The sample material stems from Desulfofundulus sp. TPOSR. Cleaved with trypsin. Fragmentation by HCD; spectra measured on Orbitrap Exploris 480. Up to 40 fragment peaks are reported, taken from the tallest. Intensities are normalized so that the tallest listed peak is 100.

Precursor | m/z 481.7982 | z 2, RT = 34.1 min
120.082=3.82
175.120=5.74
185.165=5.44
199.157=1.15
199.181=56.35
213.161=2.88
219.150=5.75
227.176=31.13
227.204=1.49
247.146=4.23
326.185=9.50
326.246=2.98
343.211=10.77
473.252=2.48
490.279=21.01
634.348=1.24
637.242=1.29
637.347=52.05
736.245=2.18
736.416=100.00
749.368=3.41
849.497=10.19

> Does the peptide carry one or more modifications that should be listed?
Negative.

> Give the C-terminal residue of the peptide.
Arginine [R].

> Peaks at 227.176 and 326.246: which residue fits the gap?
Here the gap is 99.070, a match for valine (V) with its residue mass of 99.068.

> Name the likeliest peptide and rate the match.
IIVFFPAR
P(correct): 0.99

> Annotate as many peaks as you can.
m/z 175.120: y1+
m/z 343.211: y3+
m/z 490.279: y4+
m/z 637.347: y5+
m/z 736.416: y6+
m/z 849.497: y7+
m/z 227.176: b2+
m/z 326.246: b3+
m/z 326.185: y3-NH3+
m/z 473.252: y4-NH3+
m/z 199.181: a2+
m/z 185.165: internal IV-CO
m/z 213.161: internal IV
m/z 219.150: internal VF-CO
m/z 247.146: internal VF
m/z 120.082: imm. F

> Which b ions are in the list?
b2 and b3.

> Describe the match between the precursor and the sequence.
The theoretical value, m/z 481.7947, yields a relative error of +7.2 ppm.